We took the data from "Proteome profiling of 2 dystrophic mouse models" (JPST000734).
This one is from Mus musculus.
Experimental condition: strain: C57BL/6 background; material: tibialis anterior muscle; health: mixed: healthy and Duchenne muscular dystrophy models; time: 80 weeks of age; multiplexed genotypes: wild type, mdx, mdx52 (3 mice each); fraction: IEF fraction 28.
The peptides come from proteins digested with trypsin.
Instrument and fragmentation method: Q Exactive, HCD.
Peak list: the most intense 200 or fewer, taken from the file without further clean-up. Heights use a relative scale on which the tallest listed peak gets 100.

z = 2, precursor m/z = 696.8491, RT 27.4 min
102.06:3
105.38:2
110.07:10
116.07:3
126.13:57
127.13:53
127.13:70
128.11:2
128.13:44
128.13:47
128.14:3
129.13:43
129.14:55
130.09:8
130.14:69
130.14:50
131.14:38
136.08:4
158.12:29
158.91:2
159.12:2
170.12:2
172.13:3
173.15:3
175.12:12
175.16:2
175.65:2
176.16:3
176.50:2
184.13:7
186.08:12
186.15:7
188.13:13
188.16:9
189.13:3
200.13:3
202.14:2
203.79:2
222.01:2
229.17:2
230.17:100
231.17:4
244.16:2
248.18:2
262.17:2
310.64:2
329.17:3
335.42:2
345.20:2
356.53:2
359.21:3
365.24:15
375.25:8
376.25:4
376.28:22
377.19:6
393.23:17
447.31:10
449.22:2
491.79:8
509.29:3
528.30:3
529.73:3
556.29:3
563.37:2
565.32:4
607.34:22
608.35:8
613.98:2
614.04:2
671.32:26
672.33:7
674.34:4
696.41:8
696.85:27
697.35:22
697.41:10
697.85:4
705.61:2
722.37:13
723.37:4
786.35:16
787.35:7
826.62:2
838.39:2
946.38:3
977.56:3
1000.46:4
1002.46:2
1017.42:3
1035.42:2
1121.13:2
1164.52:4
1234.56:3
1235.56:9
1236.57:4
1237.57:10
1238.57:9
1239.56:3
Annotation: 376.28 y1, 447.31 y2, 607.34 y3, 722.37 y4, 1000.46 y6, 393.23 b1, 556.29 b2, 671.32 b3, 786.35 b4, 946.38 b5, 1017.42 b6, 365.24 a1, 528.30 a2, 696.85 prec++, 136.08 immonium Y, 230.17 whole tag, 126.13 reporter, 127.13 reporter, 127.13 reporter, 128.13 reporter, 128.13 reporter, 128.14 reporter, 129.13 reporter, 129.14 reporter, 130.14 reporter, 130.14 reporter, 131.14 reporter, 231.17 whole tag M+1, 608.35 y3 M+1, 672.33 b3 M+1, 697.35 prec++ M+1, 697.85 prec++ M+2, 723.37 y4 M+1, 787.35 b4 M+1
Putative peptide: [+229.1629]-YYDDC[+57.0215]AK[+229.1629]
Est. probability: 0.99
Formula: C56[13C]8H95N11[15N]2O19S | Calculated monoisotopic mass: 1391.6797 Da | Precursor error: +2.8 ppm | Bonds covered: 6 of 6 | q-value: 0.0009 | Observed mass: 1391.684 Da | Order not shown by the fragments: none